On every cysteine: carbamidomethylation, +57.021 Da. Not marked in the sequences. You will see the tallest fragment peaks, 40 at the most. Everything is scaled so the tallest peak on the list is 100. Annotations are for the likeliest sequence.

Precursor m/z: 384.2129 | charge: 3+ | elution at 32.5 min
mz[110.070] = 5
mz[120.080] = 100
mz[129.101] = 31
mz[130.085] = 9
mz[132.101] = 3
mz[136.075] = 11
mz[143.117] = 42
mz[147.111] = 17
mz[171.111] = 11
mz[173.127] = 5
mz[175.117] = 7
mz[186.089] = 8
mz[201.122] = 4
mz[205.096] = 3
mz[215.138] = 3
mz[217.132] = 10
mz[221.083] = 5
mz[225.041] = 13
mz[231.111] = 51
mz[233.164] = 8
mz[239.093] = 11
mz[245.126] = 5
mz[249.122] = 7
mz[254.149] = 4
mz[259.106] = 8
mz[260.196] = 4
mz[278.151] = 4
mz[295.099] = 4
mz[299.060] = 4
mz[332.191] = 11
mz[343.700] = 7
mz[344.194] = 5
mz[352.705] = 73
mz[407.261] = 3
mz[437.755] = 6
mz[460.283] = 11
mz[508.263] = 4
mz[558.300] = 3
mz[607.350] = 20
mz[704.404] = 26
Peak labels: {"147.111": "y1", "332.191": "y3", "460.283": "y4", "607.350": "y5", "704.404": "y6", "352.705": "y6(2+)", "437.755": "y8(2+)", "129.101": "y1-18", "130.085": "y1-17", "201.122": "y2-17", "344.194": "y6-17(2+)", "259.106": "b2-18", "249.122": "a2", "143.117": "internal-GL-28", "171.111": "internal-GL", "205.096": "internal-FG", "217.132": "internal-PF-28", "245.126": "internal-PF", "558.300": "internal-PFKNA", "120.080": "Imm-F"}
Leading candidate: EFGLPFKNAK
Confidence: almost certain, 99%
Runners-up: n/a
Mods: none | Calculated mass: 1149.6182 Da | Precursor mass error: -1.2 ppm | Bond coverage: 6 of 9 | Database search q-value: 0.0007 | Stretches of unproven order: E1-F2, G3-L4, N8-A9

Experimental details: Recorded for this sample: organism: human gut metagenome; material: feces (ex vivo cultured gut microbiota). The digest was prepared with trypsin. Spectra from Orbitrap Exploris 480, fragmentation method HCD.